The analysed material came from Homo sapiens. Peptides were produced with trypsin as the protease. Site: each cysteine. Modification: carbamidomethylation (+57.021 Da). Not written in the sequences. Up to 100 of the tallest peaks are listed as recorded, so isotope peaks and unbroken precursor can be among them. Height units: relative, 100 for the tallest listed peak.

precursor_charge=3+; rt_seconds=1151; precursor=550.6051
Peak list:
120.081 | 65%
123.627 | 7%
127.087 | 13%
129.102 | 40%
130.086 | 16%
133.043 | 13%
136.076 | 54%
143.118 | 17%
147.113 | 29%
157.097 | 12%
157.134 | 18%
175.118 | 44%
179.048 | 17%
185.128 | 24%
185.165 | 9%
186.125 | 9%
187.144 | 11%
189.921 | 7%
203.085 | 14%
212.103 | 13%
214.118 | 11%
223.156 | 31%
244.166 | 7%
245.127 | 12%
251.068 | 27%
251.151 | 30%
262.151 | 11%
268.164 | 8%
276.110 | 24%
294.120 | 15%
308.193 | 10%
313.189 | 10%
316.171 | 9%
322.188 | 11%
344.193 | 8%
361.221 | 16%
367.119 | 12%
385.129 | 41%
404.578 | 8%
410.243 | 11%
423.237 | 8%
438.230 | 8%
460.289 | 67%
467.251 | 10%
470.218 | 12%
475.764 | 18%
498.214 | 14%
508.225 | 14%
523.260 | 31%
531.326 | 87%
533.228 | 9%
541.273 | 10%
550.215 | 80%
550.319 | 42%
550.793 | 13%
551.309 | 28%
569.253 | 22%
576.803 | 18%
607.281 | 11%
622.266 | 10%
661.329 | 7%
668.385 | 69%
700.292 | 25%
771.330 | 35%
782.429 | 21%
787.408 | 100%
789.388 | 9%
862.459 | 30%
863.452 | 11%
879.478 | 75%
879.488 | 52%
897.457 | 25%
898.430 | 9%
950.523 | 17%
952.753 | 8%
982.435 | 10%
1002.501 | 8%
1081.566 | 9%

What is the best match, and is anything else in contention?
{"SCHLAMAPNHAVVSR": "99%"}

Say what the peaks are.
133.043: C(cam) immonium | 157.134: internal LA-CO | 175.118: y1 | 185.128: internal LA | 203.085: internal AM | 212.103: internal PN | 223.156: internal HL-CO | 245.127: y2-NH3 | 251.151: internal HL | 262.151: y2 | 316.171: internal LAM | 322.188: internal HLA | 344.193: y3-NH3 | 361.221: y3 | 367.119: b3-H2O | 385.129: b3 | 460.289: y4 | 467.251: y9-NH3++ | 470.218: a4 | 475.764: y9++ | 498.214: b4 | 531.326: y5 | 569.253: b5 | 576.803: y11++ | 668.385: y6 | 700.292: b6 | 771.330: b7 | 782.429: y7 | 862.459: y8-NH3 | 879.478: y8 | 950.523: y9 | 982.435: b9 | 1081.566: y10

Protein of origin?
Lactotransferrin (LTF, P02788), residues 607 to 621.